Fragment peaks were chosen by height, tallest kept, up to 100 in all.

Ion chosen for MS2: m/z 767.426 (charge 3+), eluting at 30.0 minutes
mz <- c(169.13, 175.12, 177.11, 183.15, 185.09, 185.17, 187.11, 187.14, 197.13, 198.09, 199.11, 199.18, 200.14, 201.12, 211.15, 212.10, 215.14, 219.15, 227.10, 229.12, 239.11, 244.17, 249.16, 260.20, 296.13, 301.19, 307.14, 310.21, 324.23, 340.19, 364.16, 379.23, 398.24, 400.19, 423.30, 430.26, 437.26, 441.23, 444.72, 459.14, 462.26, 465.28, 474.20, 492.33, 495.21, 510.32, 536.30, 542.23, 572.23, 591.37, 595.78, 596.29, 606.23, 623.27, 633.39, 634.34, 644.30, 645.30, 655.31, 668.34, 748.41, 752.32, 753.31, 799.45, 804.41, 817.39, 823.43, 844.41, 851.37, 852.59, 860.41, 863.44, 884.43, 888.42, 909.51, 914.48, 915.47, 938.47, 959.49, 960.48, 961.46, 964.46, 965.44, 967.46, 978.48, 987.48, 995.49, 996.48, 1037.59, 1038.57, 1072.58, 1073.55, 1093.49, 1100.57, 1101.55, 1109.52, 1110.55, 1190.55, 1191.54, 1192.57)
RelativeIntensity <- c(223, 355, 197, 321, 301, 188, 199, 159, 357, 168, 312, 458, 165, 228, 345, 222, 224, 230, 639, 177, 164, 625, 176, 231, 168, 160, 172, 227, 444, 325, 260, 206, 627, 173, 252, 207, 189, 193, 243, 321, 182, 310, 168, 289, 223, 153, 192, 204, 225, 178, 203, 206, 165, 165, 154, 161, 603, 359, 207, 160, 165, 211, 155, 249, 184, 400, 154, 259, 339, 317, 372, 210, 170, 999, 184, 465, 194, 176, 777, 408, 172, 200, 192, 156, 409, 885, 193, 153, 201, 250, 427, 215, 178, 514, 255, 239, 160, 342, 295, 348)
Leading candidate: SRPSSASSGAVLYGQPLLVSVPK
Confidence: 90%
PTMs: none
Theoretical neutral mass: 2299.2536 Da
Bond coverage: 6 of 22
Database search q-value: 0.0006
Protein: Ubiquitin carboxyl-terminal hydrolase 4 (Usp4, P35123)
Position in protein: 589-611
Stretches of unproven order: S1-G9, Y13-V19, S20-V21, P22-K23
Annotation: 888.42 is b10; 987.48 is b11; 959.49 is a11; 244.17 is y2; 1100.57 is b12; 1072.58 is a12; 817.39 is b9; 444.72 is b10^2+; 430.26 is y4; 655.31 is b7-18; 400.19 is b9-18^2+; 510.32 is y10-18^2+

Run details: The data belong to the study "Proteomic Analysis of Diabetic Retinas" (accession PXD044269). The sample was prepared from Mus musculus. Recorded for this sample: strain: C57BL/6J; material: retina; extract: global proteome (no glycan enrichment). Digested with trypsin. The spectra come from LTQ Orbitrap Velos, and fragmentation was by HCD.